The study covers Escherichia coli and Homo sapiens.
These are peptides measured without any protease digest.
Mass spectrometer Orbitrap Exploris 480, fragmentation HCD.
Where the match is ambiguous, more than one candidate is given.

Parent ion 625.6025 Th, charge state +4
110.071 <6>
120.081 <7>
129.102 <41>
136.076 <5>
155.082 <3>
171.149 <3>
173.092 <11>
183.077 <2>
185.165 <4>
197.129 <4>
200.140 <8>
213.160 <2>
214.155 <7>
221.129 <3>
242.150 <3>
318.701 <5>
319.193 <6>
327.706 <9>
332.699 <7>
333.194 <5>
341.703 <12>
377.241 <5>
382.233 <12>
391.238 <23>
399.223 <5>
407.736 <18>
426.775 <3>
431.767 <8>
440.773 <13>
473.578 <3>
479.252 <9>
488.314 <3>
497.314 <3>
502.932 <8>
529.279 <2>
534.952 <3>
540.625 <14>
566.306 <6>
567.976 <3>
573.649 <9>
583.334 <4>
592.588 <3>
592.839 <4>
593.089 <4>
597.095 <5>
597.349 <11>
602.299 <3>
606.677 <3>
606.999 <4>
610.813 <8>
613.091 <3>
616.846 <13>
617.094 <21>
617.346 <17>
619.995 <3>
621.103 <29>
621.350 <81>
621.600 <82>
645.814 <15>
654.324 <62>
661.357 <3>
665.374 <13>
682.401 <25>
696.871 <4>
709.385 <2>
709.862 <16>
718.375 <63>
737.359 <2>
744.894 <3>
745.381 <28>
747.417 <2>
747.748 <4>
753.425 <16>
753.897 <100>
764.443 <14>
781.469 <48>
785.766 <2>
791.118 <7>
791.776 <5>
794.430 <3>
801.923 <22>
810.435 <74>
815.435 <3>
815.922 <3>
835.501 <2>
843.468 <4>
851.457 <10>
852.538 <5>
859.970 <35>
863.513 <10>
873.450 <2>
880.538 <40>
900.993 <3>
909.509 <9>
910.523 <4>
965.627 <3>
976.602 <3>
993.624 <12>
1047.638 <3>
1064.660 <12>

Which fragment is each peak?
{"y6++": 407.74, "y8++ +NE": 529.28, "y9++ +Y": 610.81, "y10++ +S": 654.32, "y11++ +K": 718.38, "y11+++": 479.25, "y12++ +A": 753.90, "y12+++": 502.93, "y13++ +L": 810.44, "y13+++": 540.63, "y14++ +V": 859.97, "y14+++": 573.65, "y15++ +V": 909.51, "y15+++": 606.68, "y19+++": 753.43, "y20+++ +L": 791.12, "b2 +QL": 242.15, "b5 +QRG": 583.33, "b6 +V": 682.40, "b6++": 341.70, "b7 +V": 781.47, "b7++": 391.24, "b8 +V": 880.54, "b8++": 440.77, "b9 +L": 993.62, "b9++": 497.31, "b10 +A": 1064.66, "b15++": 843.47, "y6-NH3++": 399.22, "y9-NH3++": 602.30, "y10-NH3++": 645.81, "y11-NH3++": 709.86, "y12-H2O++": 744.89, "y12-NH3++": 745.38, "y13-NH3++": 801.92, "y14-NH3++": 851.46, "y15-NH3++": 900.99, "b5-NH3": 566.31, "b6-NH3": 665.37, "b6-H2O++": 332.70, "b6-NH3++": 333.19, "b7-NH3": 764.44, "b7-H2O++": 382.23, "b8-NH3": 863.51, "b8-H2O++": 431.77, "b9-NH3": 976.60, "b9-H2O++": 488.31, "b10-NH3": 1047.64, "a2": 214.16, "a8": 852.54, "a9": 965.63, "precursor-H2O++++": 621.10, "precursor-NH3++++": 621.35, "internal-VL-CO": 185.17, "internal-AK": 200.14, "internal-VL": 213.16, "Y immonium": 136.08, "precursor-NH3++++ isotope": 621.60}

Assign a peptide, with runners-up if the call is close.
QLQRGVVVLAKSYNEQRIRQN (confidence 0.99)

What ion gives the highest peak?
The identity of the m/z 753.897 peak is y12++: the last 12 residues (AKSYNEQRIRQN), charge 2+.

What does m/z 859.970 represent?
m/z 859.970 is identified as y14++, representing the last 14 residues (VLAKSYNEQRIRQN), charge 2+.

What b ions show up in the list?
b2, b5, b6, b7, b8, b9, b10 and b15.